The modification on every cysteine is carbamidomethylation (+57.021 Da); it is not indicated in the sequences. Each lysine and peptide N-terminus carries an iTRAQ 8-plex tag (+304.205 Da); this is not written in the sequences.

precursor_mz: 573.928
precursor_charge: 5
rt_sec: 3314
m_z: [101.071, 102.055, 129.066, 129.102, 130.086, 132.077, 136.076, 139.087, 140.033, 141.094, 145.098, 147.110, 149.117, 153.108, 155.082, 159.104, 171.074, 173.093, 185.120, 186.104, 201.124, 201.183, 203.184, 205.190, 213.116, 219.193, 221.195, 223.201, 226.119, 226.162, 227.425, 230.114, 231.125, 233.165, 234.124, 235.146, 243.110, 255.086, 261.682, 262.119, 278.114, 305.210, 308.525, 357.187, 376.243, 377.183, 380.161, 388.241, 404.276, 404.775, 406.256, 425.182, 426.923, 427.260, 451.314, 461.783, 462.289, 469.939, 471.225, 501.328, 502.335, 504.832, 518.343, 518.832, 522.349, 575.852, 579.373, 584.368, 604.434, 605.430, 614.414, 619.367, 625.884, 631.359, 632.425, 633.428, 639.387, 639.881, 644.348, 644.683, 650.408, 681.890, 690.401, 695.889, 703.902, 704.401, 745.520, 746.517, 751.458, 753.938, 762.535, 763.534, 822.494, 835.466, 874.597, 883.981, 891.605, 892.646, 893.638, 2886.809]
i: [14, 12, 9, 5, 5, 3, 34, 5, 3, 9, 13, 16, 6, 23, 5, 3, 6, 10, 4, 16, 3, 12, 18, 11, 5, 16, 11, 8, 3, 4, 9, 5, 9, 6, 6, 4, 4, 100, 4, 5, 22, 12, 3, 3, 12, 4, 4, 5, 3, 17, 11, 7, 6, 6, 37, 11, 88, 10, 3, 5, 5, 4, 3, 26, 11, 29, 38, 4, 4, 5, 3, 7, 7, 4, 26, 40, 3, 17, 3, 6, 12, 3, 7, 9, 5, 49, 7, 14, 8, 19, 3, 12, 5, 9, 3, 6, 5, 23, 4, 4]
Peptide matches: {"AKDINQEVYNFLATAGAK": "99%"}
Modified residues: only the fixed ones
Chemical formula: C108[13C]21H209N32[15N]3O37
Calculated mass: 2864.6164 Da
Share of listed intensity explained: 42%
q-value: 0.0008
Order not fixed by the main ion series: N10-L12
Fragment annotation: 451.314 -> y1; 226.162 -> y1(2+); 522.349 -> y2; 261.682 -> y2(2+); 579.373 -> y3; 650.408 -> y4; 751.458 -> y5; 822.494 -> y6; 376.243 -> b1; 404.775 -> b2(2+); 462.289 -> b3(2+); 518.832 -> b4(2+); 575.852 -> b5(2+); 639.881 -> b6(2+); 704.401 -> b7(2+); 753.938 -> b8(2+); 835.466 -> b9(2+); 631.359 -> b6-NH3(2+); 695.889 -> b7-NH3(2+); 883.981 -> b10-NH3(2+); 230.114 -> internal TAG; 425.182 -> internal YNF; 101.071 -> imm Q; 102.055 -> imm E; 136.076 -> imm Y; 305.210 -> tag ion

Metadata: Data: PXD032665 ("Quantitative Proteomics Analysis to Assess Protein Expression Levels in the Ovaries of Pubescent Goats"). The biological material was derived from Capra hircus. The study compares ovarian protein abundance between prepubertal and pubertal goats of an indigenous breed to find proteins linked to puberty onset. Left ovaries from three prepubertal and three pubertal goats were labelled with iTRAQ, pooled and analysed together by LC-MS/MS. Sample conditions: strain: Anhui white goat; material: ovary; itraq mix: prepubertal and pubertal ovaries. Digested with trypsin. MS used: Q Exactive HF.